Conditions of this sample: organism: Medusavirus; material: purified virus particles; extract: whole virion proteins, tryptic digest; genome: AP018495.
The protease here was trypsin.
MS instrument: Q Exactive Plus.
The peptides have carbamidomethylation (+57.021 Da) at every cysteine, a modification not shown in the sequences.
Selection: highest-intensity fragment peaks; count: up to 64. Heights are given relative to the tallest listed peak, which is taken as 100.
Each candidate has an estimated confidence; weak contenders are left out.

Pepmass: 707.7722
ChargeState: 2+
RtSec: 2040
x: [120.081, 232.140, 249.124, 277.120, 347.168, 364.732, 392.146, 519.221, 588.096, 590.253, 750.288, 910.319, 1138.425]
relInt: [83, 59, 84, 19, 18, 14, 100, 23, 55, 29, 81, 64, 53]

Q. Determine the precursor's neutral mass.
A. 1413.530 Da = 2 × (m/z − 1.00728).

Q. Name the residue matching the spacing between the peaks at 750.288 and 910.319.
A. Measured gap 160.031 versus residue mass 160.031: a match to cysteine (C) with carbamidomethylation.

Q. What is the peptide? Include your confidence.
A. FEDLCCAGDDGR, 99%

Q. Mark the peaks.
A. F immonium at 120.081, y2 at 232.140, a2 at 249.124, b2 at 277.120, y3 at 347.168, b3 at 392.146, y5 at 519.221, y6 at 590.253, y7 at 750.288, y8 at 910.319, y10 at 1138.425

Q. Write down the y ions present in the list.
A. y2, y3, y5, y6, y7, y8 and y10.

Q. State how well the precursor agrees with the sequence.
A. The computed m/z is 707.7717; the error is therefore +0.7 ppm.

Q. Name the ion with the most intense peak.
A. m/z 392.146 is labelled b3, which refers to the first 3 residues (FED), charge 1+.